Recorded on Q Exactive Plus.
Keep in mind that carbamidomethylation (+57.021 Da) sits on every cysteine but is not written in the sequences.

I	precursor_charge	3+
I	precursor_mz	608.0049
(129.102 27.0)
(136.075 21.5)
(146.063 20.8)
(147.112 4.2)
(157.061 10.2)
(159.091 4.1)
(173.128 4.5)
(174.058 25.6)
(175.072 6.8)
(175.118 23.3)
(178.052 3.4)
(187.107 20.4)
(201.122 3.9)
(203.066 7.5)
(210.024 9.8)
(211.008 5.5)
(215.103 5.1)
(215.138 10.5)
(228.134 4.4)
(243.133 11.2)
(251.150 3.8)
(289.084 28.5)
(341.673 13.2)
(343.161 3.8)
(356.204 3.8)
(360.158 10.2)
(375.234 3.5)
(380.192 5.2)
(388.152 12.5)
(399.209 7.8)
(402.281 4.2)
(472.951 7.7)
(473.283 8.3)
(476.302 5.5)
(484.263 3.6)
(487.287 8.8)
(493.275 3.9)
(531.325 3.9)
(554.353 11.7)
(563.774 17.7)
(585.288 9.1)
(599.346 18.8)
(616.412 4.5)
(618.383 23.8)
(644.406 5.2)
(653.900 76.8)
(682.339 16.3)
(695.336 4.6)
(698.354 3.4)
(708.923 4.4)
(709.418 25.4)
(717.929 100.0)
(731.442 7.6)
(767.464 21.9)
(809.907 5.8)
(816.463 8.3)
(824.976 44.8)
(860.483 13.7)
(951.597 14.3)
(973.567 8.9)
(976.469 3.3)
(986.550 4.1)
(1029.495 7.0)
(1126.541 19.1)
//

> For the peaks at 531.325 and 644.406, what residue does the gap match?
Observed 113.081, residue mass 113.084, matched to leucine or isoleucine (L/I).

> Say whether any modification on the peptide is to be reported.
The answer is yes: acetylation on the N-terminus.

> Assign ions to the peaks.
| m/z | ion |
|---|---|
| 717.929 | y12^2 |
| 653.900 | y11^2 |
| 824.976 | y14^2 |
| 289.084 | b2 |
| 174.058 | b1 |
| 709.418 | y12-NH3^2 |
| 618.383 | y10^2 |
| 175.118 | y1 |
| 767.464 | y13^2 |
| 146.063 | a1 |
| 187.107 | internal-DV-CO |
| 951.597 | y8 |
| 388.152 | b3 |
| 554.353 | y9^2 |
| 243.133 | internal-LE |
| 215.138 | internal-LE-CO |
| 360.158 | a3 |
| 816.463 | y14-NH3^2 |
| 476.302 | y8^2 |
| 644.406 | y5 |
| 215.103 | internal-DV |
| 708.923 | y12-H2O^2 |
| 228.134 | internal-VQ |
| 402.281 | y3 |
| 531.325 | y4 |
| 343.161 | internal-DVQ |
| 356.204 | internal-AQR |
| 484.263 | internal-QAQR |

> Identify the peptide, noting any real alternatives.
- [+42.0106]-MDVQAQRPPLLEVKR: confident, 99%

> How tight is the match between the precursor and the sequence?
The theoretical value, m/z 608.0050, yields a relative error of -0.1 ppm.

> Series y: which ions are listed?
y1, y3, y4, y5, y8, y9, y10, y11, y12, y13 and y14.

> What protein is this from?
Kinesin-like protein KIFC1 (Kifc1, Q9QWT9), residues 1 to 15.

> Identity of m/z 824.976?
m/z 824.976 is assigned as y14^2, that is, the last 14 residues (DVQAQRPPLLEVKR), charge 2+.